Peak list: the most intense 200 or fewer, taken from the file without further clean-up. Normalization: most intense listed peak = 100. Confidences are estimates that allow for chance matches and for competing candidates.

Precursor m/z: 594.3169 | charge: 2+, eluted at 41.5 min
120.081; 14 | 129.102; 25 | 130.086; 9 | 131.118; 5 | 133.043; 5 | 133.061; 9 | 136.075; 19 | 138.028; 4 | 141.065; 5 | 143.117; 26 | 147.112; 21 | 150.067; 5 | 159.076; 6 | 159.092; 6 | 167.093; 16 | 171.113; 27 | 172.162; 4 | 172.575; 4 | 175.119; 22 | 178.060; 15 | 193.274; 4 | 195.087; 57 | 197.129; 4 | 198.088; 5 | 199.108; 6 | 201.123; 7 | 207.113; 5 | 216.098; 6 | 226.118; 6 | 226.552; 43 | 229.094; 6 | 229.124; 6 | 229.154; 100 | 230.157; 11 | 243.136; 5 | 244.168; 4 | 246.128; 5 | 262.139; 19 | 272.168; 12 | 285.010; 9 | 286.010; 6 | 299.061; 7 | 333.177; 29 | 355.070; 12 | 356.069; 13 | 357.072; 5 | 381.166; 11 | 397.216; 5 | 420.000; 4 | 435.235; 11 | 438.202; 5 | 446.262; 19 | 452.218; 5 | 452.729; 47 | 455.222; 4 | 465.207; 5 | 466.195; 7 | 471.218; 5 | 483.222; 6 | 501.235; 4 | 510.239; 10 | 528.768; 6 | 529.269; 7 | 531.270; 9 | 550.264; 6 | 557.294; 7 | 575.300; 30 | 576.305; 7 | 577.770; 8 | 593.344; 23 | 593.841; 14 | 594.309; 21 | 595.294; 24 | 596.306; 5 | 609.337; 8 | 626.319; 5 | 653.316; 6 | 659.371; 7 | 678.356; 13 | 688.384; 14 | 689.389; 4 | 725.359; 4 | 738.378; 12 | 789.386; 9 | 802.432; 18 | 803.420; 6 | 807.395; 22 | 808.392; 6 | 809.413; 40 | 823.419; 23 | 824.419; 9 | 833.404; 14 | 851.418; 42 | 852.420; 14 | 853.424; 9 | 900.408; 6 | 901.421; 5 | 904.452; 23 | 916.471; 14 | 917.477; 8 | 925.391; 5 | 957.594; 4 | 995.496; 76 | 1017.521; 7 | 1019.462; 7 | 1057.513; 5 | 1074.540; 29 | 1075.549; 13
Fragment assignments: 147.112 [y1] | 262.139 [y2] | 333.177 [y3] | 446.262 [y4] | 575.300 [y5] | 688.384 [y6] | 802.432 [y7] | 916.471 [y8] | 1017.521 [y9] | 1074.540 [y10] | 171.113 [b2] | 129.102 [y1-H2O] | 130.086 [y1-NH3] | 557.294 [y5-H2O] | 1057.513 [y10-NH3] | 528.768 [y10-H2O++] | 483.222 [b5-NH3] | 596.306 [b6-NH3] | 143.117 [a2] | 244.168 [a3] | 471.218 [int(NNIE)] | 529.269 [y10-H2O++ iso1] | 576.305 [y5 iso1] | 689.389 [y6 iso1] | 917.477 [y8 iso1] | 1075.549 [y10 iso1]
Peptide: LGTNNIEIADK
Conf.: confident, 99%
Could also be: none found
Mods: none
Bond coverage: 10 of 10
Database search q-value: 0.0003
Protein match: glutamate formimidoyltransferase (ftcD, A0ABX5QQN5)
Position in protein: 188-198
Peptide ends: one end was not made by the enzyme
Order not fixed by the main ion series: none

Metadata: The sample was prepared from Fervidobacterium changbaicum. Sample details: strain: CBS-1; genome: CP026721. Digested with trypsin. The instrument was Orbitrap Exploris 480.